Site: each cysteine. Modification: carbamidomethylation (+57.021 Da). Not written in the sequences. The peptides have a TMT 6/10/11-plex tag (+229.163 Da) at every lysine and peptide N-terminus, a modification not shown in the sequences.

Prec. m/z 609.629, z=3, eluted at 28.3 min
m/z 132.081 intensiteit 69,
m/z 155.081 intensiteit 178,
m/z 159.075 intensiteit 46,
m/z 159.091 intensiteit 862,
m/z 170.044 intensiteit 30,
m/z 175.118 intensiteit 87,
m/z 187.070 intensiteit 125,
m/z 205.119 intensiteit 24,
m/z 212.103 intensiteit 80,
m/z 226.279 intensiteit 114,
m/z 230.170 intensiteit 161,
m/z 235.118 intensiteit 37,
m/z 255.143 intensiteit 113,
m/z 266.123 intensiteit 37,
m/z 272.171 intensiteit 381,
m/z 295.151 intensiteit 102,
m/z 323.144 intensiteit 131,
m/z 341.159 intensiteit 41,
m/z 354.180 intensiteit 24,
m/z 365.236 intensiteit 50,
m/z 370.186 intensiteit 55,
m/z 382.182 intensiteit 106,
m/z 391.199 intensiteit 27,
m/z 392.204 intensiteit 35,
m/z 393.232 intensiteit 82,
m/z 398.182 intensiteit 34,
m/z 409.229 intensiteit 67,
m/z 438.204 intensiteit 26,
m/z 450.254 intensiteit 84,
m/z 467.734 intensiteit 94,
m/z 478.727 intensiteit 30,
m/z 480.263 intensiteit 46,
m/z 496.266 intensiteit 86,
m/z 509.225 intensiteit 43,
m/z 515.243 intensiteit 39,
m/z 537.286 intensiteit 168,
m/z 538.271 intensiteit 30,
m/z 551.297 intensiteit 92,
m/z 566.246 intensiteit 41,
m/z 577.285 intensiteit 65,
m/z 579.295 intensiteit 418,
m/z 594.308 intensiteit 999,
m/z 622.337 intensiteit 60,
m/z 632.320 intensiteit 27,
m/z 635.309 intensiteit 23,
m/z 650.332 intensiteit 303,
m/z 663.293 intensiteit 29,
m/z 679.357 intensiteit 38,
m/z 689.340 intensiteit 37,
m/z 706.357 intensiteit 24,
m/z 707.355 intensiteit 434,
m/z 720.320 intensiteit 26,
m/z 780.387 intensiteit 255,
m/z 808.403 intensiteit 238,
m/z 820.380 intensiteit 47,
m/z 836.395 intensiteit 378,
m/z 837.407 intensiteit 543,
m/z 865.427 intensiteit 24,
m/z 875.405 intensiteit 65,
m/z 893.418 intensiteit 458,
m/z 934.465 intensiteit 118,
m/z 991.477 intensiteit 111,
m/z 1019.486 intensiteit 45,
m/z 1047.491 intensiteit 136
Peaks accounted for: 175.12: y1; 272.17: y2; 409.23: y3; 205.12: y3++; 480.26: y4; 537.29: y5; 594.31: y6; 780.39: y7; 837.41: y8; 934.47: y9; 467.73: y9++; 991.48: y10; 393.23: b1; 450.25: b2; 579.30: b3; 650.33: b4; 707.36: b5; 836.40: b6; 893.42: b7; 1047.49: b9; 255.14: y2-NH3; 392.20: y3-NH3; 577.29: y6-NH3; 382.18: y7-NH3++; 820.38: y8-NH3; 632.32: b4-H2O; 689.34: b5-H2O; 875.41: b7-H2O; 365.24: a1; 551.30: a3; 622.34: a4; 679.36: a5; 808.40: a6; 865.43: a7; 155.08: int GP; 159.08: int GE-CO; 187.07: int GE; 212.10: int GPG; 235.12: int HP; 266.12: int GAH; 323.14: int GGAH; 341.16: int PGW; 398.18: int GPGW; 159.09: immonium W; 230.17: tag ion
First choice: YGEAGEGPGWGGAHPR (almost certain)
PTMs: only the fixed ones | Formula: C78[13C]4H116N23[15N]O24 | Theoretical neutral mass: 1825.8699 Da | Share of listed intensity explained: 90% | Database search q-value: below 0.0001 | Protein match: Valine--tRNA ligase (VARS1, P26640) | Location: 24-39 | Species: Homo sapiens | Precursor neutral mass: 1825.865 Da

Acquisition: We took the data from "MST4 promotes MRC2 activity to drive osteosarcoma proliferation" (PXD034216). Origin (species): Homo sapiens. Conditions of this sample: strain: SaOS-2; material: osteosarcoma cells; tmt mix: MST4 overexpression and empty vector control, three replicates each. The proteins were cleaved with trypsin. Measured on Orbitrap Fusion (HCD).